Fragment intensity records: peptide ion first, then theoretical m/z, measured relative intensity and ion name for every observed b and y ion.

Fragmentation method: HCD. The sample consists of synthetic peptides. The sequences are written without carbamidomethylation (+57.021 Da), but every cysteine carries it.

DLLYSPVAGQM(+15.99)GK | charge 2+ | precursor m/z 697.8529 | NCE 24
204.134, 30 y2
229.118, 809 b2
342.202, 959 b3
351.170, 40 y3
402.208, 210 y8++
445.724, 120 y9++
505.266, 230 b4
527.255, 70 y10++
536.250, 160 y5
583.797, 120 y11++
592.298, 220 b5
607.287, 170 y6
689.350, 90 b6
706.355, 40 y7
788.419, 20 b7
803.408, 999 y8
859.456, 20 b8
890.440, 789 y9
1053.503, 480 y10
1166.587, 60 y11

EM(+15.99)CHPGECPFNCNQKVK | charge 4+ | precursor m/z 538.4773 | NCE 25
147.113, 50 y1
246.181, 10 y2
378.862, 170 y9+++
388.708, 10 y6++
429.149, 40 b7++
432.206, 70 y10+++
445.729, 60 y7++
509.165, 50 b8++
519.263, 50 y8++
526.578, 500 y13+++
567.790, 999 y9++
572.264, 90 y14+++
574.175, 70 b4
616.378, 10 y5
625.608, 539 y15+++
647.805, 160 y10++
674.620, 50 y16+++
712.326, 30 y11++
740.837, 30 y12++
776.408, 30 y6
789.364, 100 y13++
890.451, 40 y7

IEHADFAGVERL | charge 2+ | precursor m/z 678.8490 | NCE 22
243.134, 50 b2
288.203, 20 y2
380.193, 200 b3
417.246, 50 y3
451.230, 110 b4
516.314, 20 y4
557.786, 999 y10++
566.257, 90 b5
573.336, 100 y5
613.302, 160 b11++
622.307, 230 y11++
644.373, 70 y6
713.325, 60 b6
784.362, 80 b7
791.441, 100 y7
841.384, 20 b8
906.468, 200 y8
940.452, 30 b9
977.505, 240 y9
1069.495, 30 b10
1114.564, 90 y10

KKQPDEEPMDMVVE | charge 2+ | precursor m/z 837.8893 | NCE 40
148.060, 999 y1
247.129, 989 y2
257.197, 330 b2
385.256, 649 b3
428.214, 100 b7++
476.740, 320 b8++
477.238, 120 y4
542.261, 140 b9++
597.336, 230 b5
599.774, 619 b10++
665.294, 40 b11++
726.378, 190 b6
855.421, 779 b7
952.473, 50 b8
1083.514, 40 b9
1198.541, 400 b10
1329.581, 70 b11